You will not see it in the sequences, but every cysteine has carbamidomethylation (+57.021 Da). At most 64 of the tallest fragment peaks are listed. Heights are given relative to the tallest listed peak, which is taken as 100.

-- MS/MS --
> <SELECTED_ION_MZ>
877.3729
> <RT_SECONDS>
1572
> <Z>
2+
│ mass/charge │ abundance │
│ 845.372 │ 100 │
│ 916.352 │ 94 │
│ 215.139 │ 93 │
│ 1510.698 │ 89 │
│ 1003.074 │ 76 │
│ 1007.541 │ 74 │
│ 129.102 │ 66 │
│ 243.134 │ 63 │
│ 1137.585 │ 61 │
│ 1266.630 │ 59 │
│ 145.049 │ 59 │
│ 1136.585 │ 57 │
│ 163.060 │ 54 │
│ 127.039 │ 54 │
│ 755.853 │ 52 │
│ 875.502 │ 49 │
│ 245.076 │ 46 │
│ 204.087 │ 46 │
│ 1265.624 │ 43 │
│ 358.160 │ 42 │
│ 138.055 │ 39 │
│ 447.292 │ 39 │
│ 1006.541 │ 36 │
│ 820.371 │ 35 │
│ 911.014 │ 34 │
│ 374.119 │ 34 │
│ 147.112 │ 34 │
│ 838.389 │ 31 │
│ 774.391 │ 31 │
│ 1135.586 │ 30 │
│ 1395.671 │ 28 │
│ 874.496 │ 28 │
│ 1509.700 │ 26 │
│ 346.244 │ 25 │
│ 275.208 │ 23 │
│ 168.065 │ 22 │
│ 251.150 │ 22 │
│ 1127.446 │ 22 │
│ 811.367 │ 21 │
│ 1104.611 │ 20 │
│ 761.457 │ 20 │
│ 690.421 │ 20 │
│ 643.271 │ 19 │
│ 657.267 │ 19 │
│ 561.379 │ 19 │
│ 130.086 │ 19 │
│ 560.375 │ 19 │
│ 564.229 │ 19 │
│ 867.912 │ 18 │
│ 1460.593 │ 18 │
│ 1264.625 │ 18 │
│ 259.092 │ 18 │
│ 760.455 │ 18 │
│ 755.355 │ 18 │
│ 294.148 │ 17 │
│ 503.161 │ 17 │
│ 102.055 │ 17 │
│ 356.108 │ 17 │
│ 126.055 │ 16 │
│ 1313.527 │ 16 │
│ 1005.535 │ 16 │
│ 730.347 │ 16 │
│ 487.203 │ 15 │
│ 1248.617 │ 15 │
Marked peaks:
- 147.112: y1 +K
- 294.148: y2 +M[+15.9949]
- 838.389: y6
- 916.352: b8
- 1127.446: b10 +PN
- 564.229: b10(2+)
- 1313.527: b11 +W
- 657.267: b11(2+)
- 1460.593: b12 +F
- 129.102: y1-H2O
- 130.086: y1-NH3
- 774.391: y6-CH4SO
- 845.372: p-CH4SO(2+)
Ranking: {"N[+0.9840]DGHYRGDPNWFM[+15.9949]K": "leaning"}
Measured neutral mass: 1752.731 Da

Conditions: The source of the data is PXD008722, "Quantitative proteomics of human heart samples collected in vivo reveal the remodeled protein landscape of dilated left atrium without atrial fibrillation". Taxon: Homo sapiens. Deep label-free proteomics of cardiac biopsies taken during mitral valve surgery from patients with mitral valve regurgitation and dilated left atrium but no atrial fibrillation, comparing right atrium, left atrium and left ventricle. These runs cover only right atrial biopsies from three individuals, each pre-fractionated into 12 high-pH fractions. For digestion, trypsin was used. The spectra come from Q Exactive, and fragmentation was by HCD.